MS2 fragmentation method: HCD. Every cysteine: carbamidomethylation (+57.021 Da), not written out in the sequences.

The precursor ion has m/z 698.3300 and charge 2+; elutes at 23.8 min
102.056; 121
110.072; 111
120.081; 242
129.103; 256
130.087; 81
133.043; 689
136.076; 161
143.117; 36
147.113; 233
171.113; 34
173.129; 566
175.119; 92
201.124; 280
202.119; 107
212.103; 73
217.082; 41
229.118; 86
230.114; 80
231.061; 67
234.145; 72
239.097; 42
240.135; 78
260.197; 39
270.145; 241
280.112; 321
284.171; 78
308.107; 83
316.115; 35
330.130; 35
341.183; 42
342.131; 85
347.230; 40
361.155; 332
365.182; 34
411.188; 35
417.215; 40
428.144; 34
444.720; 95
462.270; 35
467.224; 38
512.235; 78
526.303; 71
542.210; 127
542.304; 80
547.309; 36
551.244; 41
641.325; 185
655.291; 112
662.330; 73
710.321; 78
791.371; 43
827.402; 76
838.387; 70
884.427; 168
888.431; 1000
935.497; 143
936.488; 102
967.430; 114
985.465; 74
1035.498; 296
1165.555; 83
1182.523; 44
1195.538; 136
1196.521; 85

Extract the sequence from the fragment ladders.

With m/z 698.3300 and charge 2+, the precursor has a neutral mass of 1394.645 Da.

y fragments, read from the C-terminus, starting with one water and one proton (19.018):
y1 147.113: +128.095 = K
y2 234.145: +87.032 = S
y3 347.230: +113.085 = L/I
y5 547.309: +200.079 = maybe A + E; order not shown
y6 662.330: +115.021 = D
y7 791.371: +129.041 = E
y8 888.431: +97.060 = P
y9 1035.498: +147.067 = F
y10 1195.538: +160.040 = C(+57.02)
From: last y ion; to: whole peptide (MH+); difference: 200.11 = maybe L/I + S, or T + V; order not shown

Reading from the N-terminal end, the b series starts at a proton (1.007):
b2 201.124: +200.117 = maybe L/I + S, or T + V; order not shown
b3 361.155: +160.031 = C(+57.02)

Combined: <gap 200.117>CFPED<gap 200.079>LSK. These steps give only the mass of each gap. Each L may be isoleucine.

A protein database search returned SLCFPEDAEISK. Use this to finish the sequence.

SL accounts for the 200.117 gap (calc. 200.116).
AE accounts for the 200.079 gap (calc. 200.080).
Total: 1394.639 Da calculated, 1394.645 Da from the precursor.

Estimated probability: 99%
Fragment assignments: 102.056 (immonium E); 120.081 (immonium F); 129.103 (y(1)-H2O); 130.087 (y(1)-NH3); 133.043 (immonium C(cam)); 147.113 (y(1)); 173.129 (a(2)); 201.124 (b(2)); 234.145 (y(2)); 280.112 (int(CF-CO)); 308.107 (int(CF)); 316.115 (int(EDA)); 342.131 (int(PED)); 347.230 (y(3)); 361.155 (b(3)); 444.720 (y(8)++); 542.210 (int(PEDAE)); 547.309 (y(5)); 655.291 (int(PEDAEI)); 662.330 (y(6)); 791.371 (y(7)); 888.431 (y(8)); 1035.498 (y(9)); 1195.538 (y(10))